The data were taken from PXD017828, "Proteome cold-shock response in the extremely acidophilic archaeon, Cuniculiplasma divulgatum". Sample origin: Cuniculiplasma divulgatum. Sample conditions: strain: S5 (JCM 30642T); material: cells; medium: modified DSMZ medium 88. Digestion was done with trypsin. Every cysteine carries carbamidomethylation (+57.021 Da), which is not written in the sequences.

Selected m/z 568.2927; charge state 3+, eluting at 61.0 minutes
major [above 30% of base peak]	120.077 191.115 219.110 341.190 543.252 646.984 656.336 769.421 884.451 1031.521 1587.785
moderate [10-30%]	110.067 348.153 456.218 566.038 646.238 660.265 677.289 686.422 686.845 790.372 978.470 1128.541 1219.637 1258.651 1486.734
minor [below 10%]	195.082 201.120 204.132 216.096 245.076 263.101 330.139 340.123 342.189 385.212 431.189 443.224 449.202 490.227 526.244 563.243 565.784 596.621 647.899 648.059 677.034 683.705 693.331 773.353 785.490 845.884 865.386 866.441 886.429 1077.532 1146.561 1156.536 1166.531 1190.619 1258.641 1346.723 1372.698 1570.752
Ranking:
#1 EVQGVLVGEVFEQNR: 0.90
PTMs: none
Molecular formula: C74H119N21O25
Calculated monoisotopic mass: 1701.8686 Da
Mass error: -7.2 ppm
Backbone bonds with an ion: 5 of 14
Protein: Nucleoside-triphosphatase CPM_1188 (CPM_1188, A0A1N5V2H7)
Protein's organism: Cuniculiplasma divulgatum
Neutral mass: 1701.856 Da
Fragment matches: 693.331 -> y5, 978.470 -> y8, 1077.532 -> y9, 1190.619 -> y10, 1346.723 -> y12, 201.120 -> a2